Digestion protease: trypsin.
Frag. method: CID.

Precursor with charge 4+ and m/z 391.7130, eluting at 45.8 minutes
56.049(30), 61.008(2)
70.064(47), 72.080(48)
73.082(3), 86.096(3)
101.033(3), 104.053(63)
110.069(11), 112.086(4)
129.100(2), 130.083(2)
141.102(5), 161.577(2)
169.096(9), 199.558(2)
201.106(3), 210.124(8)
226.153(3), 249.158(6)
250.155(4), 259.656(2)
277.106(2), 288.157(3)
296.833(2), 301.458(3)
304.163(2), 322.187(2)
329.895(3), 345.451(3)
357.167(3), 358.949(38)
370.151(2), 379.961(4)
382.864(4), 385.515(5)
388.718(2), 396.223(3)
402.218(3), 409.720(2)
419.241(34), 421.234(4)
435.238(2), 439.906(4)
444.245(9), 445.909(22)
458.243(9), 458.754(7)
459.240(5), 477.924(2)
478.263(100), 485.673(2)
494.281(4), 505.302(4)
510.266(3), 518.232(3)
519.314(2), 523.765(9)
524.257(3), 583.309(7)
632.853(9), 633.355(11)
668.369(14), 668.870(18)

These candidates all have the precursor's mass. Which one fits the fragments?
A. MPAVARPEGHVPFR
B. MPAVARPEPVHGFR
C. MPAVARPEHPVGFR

Answer: A
For the b and y ions, the match counts are 10 for A, 6 for B and 6 for C.

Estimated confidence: almost certain, 99%
Ions assigned: 70.064 imm. P | 72.080 imm. V | 73.082 imm. V isotope | 104.053 imm. M | 110.069 imm. H | 112.086 imm. R-NH3 | 141.102 PA-CO internal | 169.096 PA internal | 201.106 a2 | 210.124 y3++ | 259.656 y4++ | 322.187 y2 | 358.949 y13++++ | 402.218 y3-NH3 | 419.241 y3 | 445.909 y12+++ | 478.263 y13+++ | 523.765 b10++ | 583.309 y10++ | 632.853 y11++ | 633.355 y11++ isotope | 668.369 y12++ | 668.870 y12++ isotope